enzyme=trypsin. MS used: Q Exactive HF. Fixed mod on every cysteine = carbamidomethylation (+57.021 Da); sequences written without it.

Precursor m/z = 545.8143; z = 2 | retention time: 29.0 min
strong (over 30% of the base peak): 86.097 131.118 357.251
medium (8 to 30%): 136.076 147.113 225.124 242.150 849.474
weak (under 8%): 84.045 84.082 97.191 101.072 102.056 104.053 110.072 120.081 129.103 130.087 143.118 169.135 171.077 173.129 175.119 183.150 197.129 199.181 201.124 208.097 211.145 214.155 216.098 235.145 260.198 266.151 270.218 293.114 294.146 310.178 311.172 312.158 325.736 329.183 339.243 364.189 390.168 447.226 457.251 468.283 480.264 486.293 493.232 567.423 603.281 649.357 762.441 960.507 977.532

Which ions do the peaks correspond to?
84.045 imm E-H2O
84.082 imm K-NH3
86.097 imm L/I
101.072 imm Q
102.056 imm E
129.103 y1-H2O
130.087 y1-NH3
136.076 imm Y
147.113 y1
173.129 SL-CO internal
183.150 PI-CO internal
201.124 SL internal
211.145 PI internal
214.155 a2
216.098 QS internal
225.124 b2-NH3
242.150 b2
260.198 y2
293.114 YE internal
311.172 b3-H2O
312.158 b3-NH3
329.183 b3
339.243 y3-H2O
357.251 y3
364.189 SLY internal
390.168 YEP internal
468.283 y4-H2O
480.264 y8-H2O^2
486.293 y4
493.232 SLYE internal
649.357 y5
762.441 y6
849.474 y7
960.507 y8-NH3
977.532 y8

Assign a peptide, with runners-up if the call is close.
1) LQSLYEPIK [99%]